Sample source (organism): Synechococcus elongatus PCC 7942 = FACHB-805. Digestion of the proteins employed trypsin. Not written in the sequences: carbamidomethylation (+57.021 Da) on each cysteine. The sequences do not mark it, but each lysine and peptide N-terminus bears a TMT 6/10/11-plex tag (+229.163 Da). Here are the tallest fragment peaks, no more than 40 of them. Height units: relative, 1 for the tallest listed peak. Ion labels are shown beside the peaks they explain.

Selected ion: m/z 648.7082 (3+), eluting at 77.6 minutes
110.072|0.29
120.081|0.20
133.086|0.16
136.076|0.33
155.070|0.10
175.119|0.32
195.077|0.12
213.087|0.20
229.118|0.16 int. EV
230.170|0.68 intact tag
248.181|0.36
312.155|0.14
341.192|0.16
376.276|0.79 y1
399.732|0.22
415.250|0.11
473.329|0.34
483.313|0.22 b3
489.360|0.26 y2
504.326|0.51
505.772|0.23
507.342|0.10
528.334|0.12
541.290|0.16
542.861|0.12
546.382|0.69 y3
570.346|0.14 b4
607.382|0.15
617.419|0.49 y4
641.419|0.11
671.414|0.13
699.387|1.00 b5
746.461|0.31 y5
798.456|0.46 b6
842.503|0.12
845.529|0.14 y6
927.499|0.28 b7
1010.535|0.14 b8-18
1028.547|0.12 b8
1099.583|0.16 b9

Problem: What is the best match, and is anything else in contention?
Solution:
1) GPVSEVETAVEAGLK (very strong, 99%)